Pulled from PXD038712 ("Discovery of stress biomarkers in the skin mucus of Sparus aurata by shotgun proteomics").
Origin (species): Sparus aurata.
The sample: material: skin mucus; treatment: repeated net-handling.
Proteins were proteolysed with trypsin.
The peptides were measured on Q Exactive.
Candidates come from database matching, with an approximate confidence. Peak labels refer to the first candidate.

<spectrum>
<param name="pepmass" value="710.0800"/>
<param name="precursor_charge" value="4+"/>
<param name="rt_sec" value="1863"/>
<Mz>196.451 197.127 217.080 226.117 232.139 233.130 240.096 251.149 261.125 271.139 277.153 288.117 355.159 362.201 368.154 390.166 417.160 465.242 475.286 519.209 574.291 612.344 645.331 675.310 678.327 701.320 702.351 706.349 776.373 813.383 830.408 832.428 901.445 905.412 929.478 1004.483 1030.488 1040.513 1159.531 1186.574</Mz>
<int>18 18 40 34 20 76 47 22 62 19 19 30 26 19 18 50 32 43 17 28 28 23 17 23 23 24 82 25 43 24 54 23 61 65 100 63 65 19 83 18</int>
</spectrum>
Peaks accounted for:
271.139,b3
355.159,PQE internal
362.201,y3
465.242,y8 2+
475.286,y4
612.344,y5
706.349,y12 2+
832.428,y7
929.478,y8
1040.513,y9-NH3
1186.574,y10
Call: AAQQQENYNHNQPQEQPGYHIQSK
Estimated probability: 90%
Close rivals: -
Formula: C120H177N39O42; Calculated mass: 2836.2913 Da; Error: -0.2 ppm; Cleavages seen: 8 of 23; Source protein: Serine/threonine-protein kinase 3 (STK3, A0A671TVJ7); Residues: 508-531; Precursor neutral mass: 2836.291 Da; Order not shown by the fragments: A1-Q3, Q4-Q12, P13-Q14, E15-Q16, G18-Y19, Q22-K24